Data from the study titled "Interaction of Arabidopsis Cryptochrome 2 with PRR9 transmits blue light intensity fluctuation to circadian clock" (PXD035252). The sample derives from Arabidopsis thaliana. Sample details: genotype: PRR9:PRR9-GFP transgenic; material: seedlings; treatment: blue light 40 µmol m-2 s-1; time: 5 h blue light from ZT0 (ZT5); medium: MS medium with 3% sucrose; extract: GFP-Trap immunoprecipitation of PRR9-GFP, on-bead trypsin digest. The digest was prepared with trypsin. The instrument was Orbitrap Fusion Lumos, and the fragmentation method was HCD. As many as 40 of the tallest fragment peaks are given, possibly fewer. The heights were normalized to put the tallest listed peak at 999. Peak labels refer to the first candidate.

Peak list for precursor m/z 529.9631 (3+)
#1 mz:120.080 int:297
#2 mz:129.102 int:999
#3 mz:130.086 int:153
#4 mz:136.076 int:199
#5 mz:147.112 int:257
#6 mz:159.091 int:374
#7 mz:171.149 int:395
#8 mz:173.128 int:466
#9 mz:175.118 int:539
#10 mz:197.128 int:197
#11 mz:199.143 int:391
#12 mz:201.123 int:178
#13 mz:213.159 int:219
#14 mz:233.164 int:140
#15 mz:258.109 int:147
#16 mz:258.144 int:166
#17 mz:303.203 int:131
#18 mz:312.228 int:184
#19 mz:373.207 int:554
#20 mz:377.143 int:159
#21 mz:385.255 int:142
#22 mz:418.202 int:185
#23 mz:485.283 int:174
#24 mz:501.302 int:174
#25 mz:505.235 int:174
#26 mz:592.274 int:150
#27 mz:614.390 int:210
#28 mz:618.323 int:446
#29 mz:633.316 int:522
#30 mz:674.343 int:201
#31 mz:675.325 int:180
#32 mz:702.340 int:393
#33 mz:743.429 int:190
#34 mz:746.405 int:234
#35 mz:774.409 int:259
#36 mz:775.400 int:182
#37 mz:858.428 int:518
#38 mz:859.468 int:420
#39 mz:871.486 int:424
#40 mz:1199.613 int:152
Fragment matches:
ion	m/z
y1	147.112
y3	373.207
y4	501.302
y5	614.390
y6	743.429
y8	871.486
b6	618.323
b8	774.409
y1-H2O	129.102
y1-NH3	130.086
y2-H2O	258.144
b5-H2O	485.283
internal GAE	258.109
internal FGGD	377.143
immonium F	120.080
Candidates, best first:
  KLFGGDVGAELKPEK, probability 0.99
Monoisotopic mass: 1586.8668 Da; Neutral mass: 1586.867 Da; Specificity: one end was not made by the enzyme